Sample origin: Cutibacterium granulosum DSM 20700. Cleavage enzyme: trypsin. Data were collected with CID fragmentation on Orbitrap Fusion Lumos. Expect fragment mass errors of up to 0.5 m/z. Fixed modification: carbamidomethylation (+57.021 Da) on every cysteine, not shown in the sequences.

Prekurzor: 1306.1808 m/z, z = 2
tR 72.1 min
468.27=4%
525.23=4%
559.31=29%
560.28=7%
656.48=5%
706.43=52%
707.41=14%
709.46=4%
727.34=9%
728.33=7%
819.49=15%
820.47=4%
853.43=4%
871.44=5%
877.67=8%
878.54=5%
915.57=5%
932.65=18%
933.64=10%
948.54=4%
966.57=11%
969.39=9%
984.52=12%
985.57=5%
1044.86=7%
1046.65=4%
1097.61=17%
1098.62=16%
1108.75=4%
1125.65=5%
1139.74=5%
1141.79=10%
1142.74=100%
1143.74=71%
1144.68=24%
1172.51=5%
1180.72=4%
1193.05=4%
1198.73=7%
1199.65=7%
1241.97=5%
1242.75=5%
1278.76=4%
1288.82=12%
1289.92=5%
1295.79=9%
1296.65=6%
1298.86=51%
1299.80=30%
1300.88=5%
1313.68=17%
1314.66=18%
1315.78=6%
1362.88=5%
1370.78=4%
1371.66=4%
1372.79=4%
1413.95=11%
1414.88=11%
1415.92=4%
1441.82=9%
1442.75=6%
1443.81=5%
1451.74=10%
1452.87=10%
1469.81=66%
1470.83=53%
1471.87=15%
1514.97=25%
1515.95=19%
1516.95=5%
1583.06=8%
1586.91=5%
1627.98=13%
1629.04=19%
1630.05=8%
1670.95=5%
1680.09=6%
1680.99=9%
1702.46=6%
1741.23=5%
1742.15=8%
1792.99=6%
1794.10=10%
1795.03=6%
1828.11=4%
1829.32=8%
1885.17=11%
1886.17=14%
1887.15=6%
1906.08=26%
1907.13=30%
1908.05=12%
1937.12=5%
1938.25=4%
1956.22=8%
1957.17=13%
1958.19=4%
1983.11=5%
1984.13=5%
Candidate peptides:
#1 GTTAHGMAGSLLTDGVPLLIFPEGTR [secure, 99%]
Modified residues: none; Theoretical neutral mass: 2610.3476 Da; Mass error: -0.2 ppm; Bonds covered: 16 of 25; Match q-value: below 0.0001; Source protein: Acyltransferase (H641_02738, U1FDD0); Location: 122-147; Taxon: Cutibacterium granulosum; Order not shown by the fragments: G1-H5, P17-L18, P22-R26
Fragment annotation:
b5 468.27
b6 525.23
y5 559.31
y5 M+1 560.28
b7 656.48
y6 706.43
y6 M+1 707.41
b8-H2O 709.46
b8 727.34
y7 819.49
y7 M+1 820.47
b10-H2O 853.43
b10 871.44
y8-NH3 915.57
y8 932.65
y8 M+1 933.64
b11-H2O 966.57
b11 984.52
b11 M+1 985.57
b12 1097.61
y10-NH3 1125.65
y10 1142.74
y10 M+1 1143.74
b13-H2O 1180.72
b13 1198.73
y12 1298.86
y12 M+1 1299.80
b14 1313.68
b15 1370.78
b15 M+1 1371.66
y13 1413.95
y13 M+1 1414.88
a16 1441.82
b16-H2O 1451.74
b16-H2O M+1 1452.87
b16 1469.81
b16 M+1 1470.83
y14 1514.97
y14 M+1 1515.95
y15 1627.98
b19 1792.99
y17 1828.11
y18 1885.17
y18 M+1 1886.17
b20 1906.08
b20 M+1 1907.13
y19 1956.22